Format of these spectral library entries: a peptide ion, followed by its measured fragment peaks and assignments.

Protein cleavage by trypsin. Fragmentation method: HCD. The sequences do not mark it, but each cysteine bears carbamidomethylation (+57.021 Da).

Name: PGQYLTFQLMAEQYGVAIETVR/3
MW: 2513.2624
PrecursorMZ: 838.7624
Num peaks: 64
171.1134 4 int. VA
175.1191 11 y1
201.0870 13 int. AE
203.0846 4 int. MA
228.1349 5 int. GVA
240.0977 7 int. EQ-H2O
245.1321 4 int. LM
258.1087 5 int. EQ
274.1876 4 y2
276.1347 5 int. FQ
283.1401 22 b3
286.1400 8
329.1457 7 int. AEQ
332.1277 5 int. MAE
349.1501 7 int. GQY
375.2345 13 y3
377.1843 5 int. TFQ
395.1995 4
418.2080 8 a4
446.2032 17 b4
450.2195 7
460.1843 5 int. MAEQ
468.2354 5
490.2683 5 int. LTFQ
504.2785 22 y4
514.2651 5
524.7767 11
531.2945 7 a5
542.2620 6 b5-NH3
559.2893 23 b5
573.2721 4
590.2967 4
617.3626 28 y5
642.3257 12 b6-H2O
660.3355 16 b6
688.3995 56 y6
694.3453 5
771.3946 4
787.4688 15 y7
789.3771 7
790.3907 5
807.4050 10 b7
824.4248 4
844.4885 100 y8
917.4549 6 b8-H2O
918.4535 6 b8-H2O iso1
919.4980 4
935.4601 25 b8
1007.5516 49 y9
1030.5409 5 b9-H2O
1031.5372 6 b9-H2O iso1
1048.5424 30 b9
1055.4919 4
1118.5929 9 y10-NH3
1135.6124 19 y10
1179.5925 10 b10
1180.5802 6
1250.6248 8 b11
1262.7008 4
1264.6542 15 y11
1335.6898 17 y12
1379.6604 6 b12
1466.7478 7
1468.7134 5
Certainty: very high

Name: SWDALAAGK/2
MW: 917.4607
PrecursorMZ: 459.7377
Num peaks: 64
141.0655 3
147.1129 15 y1
159.0783 4
159.0914 20 immonium W
167.0557 3
169.0970 3
170.0599 10
175.1191 4
183.0920 9
183.1492 8
185.1291 3 int. AL
186.1238 8 y2-H2O
187.0709 8 int. DA
187.0865 51
187.1048 2 y2-NH3
187.1439 4
188.0371 3
201.1225 3
204.0799 8
204.1341 30 y2
211.1437 2
216.1228 4
221.0844 3
225.0431 13
225.1226 3
228.1339 2
229.0970 5
232.0746 3
239.0946 12
242.1498 9
246.1234 100 a2
256.1660 3 int. ALA
261.1558 4
272.0876 3
274.1184 33 b2
275.1711 34 y3
294.1809 3
299.0623 9
300.1548 28 int. DAL
302.1137 8 int. WD
311.1693 3
329.1456 5
335.1759 7
346.2082 36 y4
371.1925 23 int. DALA
389.1466 12 b3
397.2098 3
407.7100 4 y8-NH3²⁺
442.2327 7
446.2956 3
530.3293 30 y6
575.3484 4
628.3306 3 y7-NH3
636.3402 5
644.3992 3
645.3558 99 y7
645.4597 3
675.3864 3
676.3846 3
688.4286 8
714.3472 3
730.4226 9
759.4700 7
786.4171 3
Certainty: very high

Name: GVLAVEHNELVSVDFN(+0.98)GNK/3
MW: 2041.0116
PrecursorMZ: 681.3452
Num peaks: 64
145.0602 14
147.1130 15 y1
157.0968 25 b2
159.1125 30 int. VS-CO
185.1280 8 int. LA
185.1646 15
187.1076 18 int. VS
201.1231 29 int. VE-CO
225.1593 9
226.1184 10
229.1180 14 int. VE
235.1076 9
239.0949 10
251.1026 11
252.1093 8 int. HN
261.1558 12 y2
270.1813 26 b3
274.1028 46
302.1339 11 int. SVD
318.1768 42 y3
341.2184 16 b4
345.1785 9
373.1701 15
381.1507 12 int. EHN
416.1810 14 y4-NH3
433.2036 56 y4
434.2628 12
494.2331 9 int. HNEL
510.1956 9 int. EHNE
533.3297 10
562.2624 8
580.2729 58 y5
609.2648 17
678.2828 8
695.2982 78 y6
697.3183 10
706.3754 6
722.3478 9
747.4603 16
765.3856 10
786.3959 20
793.3833 39
794.3772 48
795.3663 15
820.4329 11 b8
821.4326 12
858.5028 9
875.5222 24
878.4514 5
881.3978 100 y8
887.4343 8
892.4516 10
895.3995 9
906.4654 17
946.5554 5
949.4707 79 b9
963.4854 5
980.4668 29 y9
988.6068 31
1034.5643 9 a10
1062.5568 55 b10
1161.6251 8 b11
1230.6340 15
1336.6299 8 y12
Certainty: very high

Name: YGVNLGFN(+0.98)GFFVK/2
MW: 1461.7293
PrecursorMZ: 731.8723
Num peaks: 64
147.1129 13 y1
148.0752 4
157.0967 5 int. GV
193.0967 8 a2
200.1392 17 int. NL-CO
214.1184 15 int. VN
221.0917 57 b2
228.1338 12 int. NL
233.0916 7
246.1809 15 y2
247.1445 4 int. FV
271.1393 18 int. GVN
273.0868 4
275.1388 6
285.1551 4 int. NLG
289.1539 6
290.1135 5
295.1451 5 int. FF
320.1237 10 int. GFN(+0.98)
320.1608 13 b3
339.2025 4
352.1643 8 int. GFF
356.2288 5
374.1725 4
384.2234 5 int. GVNL
388.2232 6
389.1810 19
393.2486 22 y3
406.2090 4 a4
417.1761 10 b4-NH3
421.1855 4
431.1896 6
434.2031 16 b4
439.1939 7
448.2197 6
467.1891 11 int. FN(+0.98)GF
502.2657 17
519.2944 8 a5
524.2157 5
530.2631 3 b5-NH3
538.2623 6
540.3218 9 y4
547.2878 8 b5
566.2646 5
569.2429 5
597.3395 36 y5
623.2877 4
643.2888 5
671.2826 4
694.3551 3
695.3434 4 y6-NH3
712.3660 61 y6
734.3224 4
742.3539 5
770.3493 4
859.4323 23 y7
881.4068 4
898.4476 4
916.4548 100 y8
966.9640 3
1029.5383 26 y9
1126.5518 10 y10-NH3
1143.5814 31 y10
1299.6656 7 y12
Certainty: very high